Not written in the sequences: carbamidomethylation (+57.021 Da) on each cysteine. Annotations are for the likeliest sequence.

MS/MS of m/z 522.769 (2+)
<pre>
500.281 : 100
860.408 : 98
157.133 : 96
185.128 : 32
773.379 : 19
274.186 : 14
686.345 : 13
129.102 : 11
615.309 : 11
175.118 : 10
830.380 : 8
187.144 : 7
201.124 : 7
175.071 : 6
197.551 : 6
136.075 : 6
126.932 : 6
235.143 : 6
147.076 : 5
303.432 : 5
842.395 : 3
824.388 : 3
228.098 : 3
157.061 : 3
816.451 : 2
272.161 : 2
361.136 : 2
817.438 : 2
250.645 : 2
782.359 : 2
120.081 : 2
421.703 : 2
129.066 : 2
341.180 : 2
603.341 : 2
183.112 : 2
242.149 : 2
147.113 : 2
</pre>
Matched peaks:
147.076,int(SS-CO)
157.061,int(SS-H2O)
157.133,a2
175.071,int(SS)
175.118,y1
183.112,int(IS-H2O)
185.128,b2
201.124,int(IS)
272.161,b3
274.186,y2
341.180,b4-H2O
361.136,int(SSAD)
421.703,y8-H2O²⁺
500.281,y4
615.309,y5
686.345,y6
773.379,y7
842.395,y8-H2O
860.408,y8
First choice: AISSADPEVR, high, 99%
Molecular formula: C43H73N13O17
Bonds covered: 7 of 9
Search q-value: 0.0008

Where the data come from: Digestion enzyme: trypsin. Which fragmentation method? HCD.